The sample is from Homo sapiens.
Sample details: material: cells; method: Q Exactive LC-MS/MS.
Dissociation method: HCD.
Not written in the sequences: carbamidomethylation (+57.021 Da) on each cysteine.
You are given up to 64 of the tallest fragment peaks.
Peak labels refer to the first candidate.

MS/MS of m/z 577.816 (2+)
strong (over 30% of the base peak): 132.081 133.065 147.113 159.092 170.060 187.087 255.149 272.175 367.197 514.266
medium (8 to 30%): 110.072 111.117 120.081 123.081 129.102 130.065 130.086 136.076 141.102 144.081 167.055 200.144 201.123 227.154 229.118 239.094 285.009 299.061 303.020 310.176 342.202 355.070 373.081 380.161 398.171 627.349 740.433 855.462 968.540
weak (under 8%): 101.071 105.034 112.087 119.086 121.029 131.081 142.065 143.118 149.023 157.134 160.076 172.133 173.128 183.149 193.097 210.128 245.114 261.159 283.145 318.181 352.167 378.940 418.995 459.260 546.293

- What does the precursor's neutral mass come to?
  M = (m/z − 1.00728) × 2 = 1153.617 Da.

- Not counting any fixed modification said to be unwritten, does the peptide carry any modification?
  Modifications to report: none.

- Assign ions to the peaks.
  imm W at 159.092, a2 at 272.175, y4 at 514.266, y3 at 367.197, y1 at 147.113, imm Y at 136.076, y1-H2O at 129.102, y7 at 855.462, imm F at 120.081, internal IDL at 342.202, y2 at 310.176, y1-NH3 at 130.086, y5 at 627.349, y6 at 740.433, y8 at 968.540, internal IFG at 318.181

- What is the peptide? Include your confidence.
  WIDLIFGYK
Confidence in the match: 0.99

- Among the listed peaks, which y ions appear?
  y1, y2, y3, y4, y5, y6, y7 and y8.

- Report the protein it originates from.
  Protein FAN (NSMAF, Q92636), residues 509 to 517; it is shared, with other genes numbering 6.

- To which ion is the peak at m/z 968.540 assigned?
  The ion y8 gives the peak at m/z 968.540; it corresponds to the last 8 residues (IDLIFGYK), charge 1+.